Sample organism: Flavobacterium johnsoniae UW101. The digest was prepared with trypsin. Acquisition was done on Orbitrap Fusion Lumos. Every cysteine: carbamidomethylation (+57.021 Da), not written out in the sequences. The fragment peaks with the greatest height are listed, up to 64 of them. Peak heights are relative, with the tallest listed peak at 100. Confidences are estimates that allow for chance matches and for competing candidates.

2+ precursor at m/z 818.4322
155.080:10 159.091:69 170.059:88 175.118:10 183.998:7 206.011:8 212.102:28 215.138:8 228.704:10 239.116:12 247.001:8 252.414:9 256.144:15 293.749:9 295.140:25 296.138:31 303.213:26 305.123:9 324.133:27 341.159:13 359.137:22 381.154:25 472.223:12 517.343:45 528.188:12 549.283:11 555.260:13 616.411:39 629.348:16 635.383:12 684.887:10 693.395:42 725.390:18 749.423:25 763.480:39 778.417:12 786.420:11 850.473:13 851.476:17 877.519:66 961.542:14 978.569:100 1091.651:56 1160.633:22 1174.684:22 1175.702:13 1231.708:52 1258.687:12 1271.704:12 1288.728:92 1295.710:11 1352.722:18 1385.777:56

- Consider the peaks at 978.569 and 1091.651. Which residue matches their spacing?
  Observed difference: 113.082. Matching residue: leucine or isoleucine (L/I). Residue mass: 113.084.

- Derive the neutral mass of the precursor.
  Subtract 1.00728 from the m/z and multiply the result by 2: 1634.850 Da.

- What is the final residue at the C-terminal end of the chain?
  Lysine (K)

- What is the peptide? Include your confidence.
  1. WPGGM(ox)LTNFVTIRK | 99%

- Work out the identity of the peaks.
  159.091  Imm-W
212.102  int. PGG
256.144  a2
303.213  y2
341.159  b3
359.137  int. PGGM(ox)
472.223  int. PGGM(ox)L
517.343  y4
616.411  y5
693.395  y13-CH4SO 2+
725.390  y13 2+
763.480  y6
877.519  y7
961.542  y8-NH3
978.569  y8
1091.651  y9
1174.684  y10-CH4SO
1231.708  y11-CH4SO
1288.728  y12-CH4SO
1295.710  y11
1352.722  y12
1385.777  y13-CH4SO

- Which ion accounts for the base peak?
  Peak at m/z 978.569, assigned y8: the last 8 residues (TNFVTIRK), charge 1+.

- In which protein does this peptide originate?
  Small ribosomal subunit protein uS2 (rpsB, A5FJG9), residues 97 to 110.

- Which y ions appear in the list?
  y2, y4, y5, y6, y7, y8, y9, y11, y12 and y13.